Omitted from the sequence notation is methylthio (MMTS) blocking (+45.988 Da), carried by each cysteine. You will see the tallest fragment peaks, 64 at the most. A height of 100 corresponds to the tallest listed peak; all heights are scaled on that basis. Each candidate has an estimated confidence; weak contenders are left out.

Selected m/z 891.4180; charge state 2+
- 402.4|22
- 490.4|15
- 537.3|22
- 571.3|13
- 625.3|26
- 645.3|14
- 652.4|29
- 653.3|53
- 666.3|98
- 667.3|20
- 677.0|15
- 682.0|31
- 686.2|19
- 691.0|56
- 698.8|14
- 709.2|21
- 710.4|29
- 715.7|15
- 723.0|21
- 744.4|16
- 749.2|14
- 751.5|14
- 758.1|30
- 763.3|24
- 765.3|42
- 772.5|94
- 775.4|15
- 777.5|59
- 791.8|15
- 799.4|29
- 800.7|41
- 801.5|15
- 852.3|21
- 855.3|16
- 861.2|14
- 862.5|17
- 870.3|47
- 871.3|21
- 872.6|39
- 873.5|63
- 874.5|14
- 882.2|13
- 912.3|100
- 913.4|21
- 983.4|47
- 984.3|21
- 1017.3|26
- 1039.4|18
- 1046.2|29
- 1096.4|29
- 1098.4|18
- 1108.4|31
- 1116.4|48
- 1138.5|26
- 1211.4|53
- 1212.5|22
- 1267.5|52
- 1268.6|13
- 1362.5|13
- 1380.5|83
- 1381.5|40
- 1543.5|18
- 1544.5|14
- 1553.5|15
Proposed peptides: {"DIGDGLDLAFVELYGY with a sodium ion in place of a proton (+21.982 Da) (unlocalised)": 0.90}
Taxon: Bemisia tabaci
Peak annotations:
y5+: 666.3
y6+: 765.3
y7+: 912.3
y8+: 983.4
y9+: 1096.4
y10+: 1211.4
y12+: 1381.5
b6+: 571.3
b7+: 686.2
b8+: 799.4
b9+: 870.3
b10+: 1017.3
b11+: 1116.4
b12+: 1267.5
b13+: 1380.5
b14+: 1543.5
b9-H2O+: 852.3
b11-H2O+: 1098.4
b13-H2O+: 1362.5
precursor-H2O++: 882.2
y5+ iso1: 667.3
b9+ iso1: 871.3
y7+ iso1: 913.4
y8+ iso1: 984.3
y10+ iso1: 1212.5
b12+ iso1: 1268.6
b14+ iso1: 1544.5

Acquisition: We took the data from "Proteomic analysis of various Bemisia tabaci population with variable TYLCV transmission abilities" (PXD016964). Organism of origin: Bemisia tabaci. Recorded for this sample: material: whole adult insects; medium: cotton seedlings. The protease used was trypsin. Acquired on LTQ Orbitrap Velos. Fragment m/z values are accurate only to about 0.5.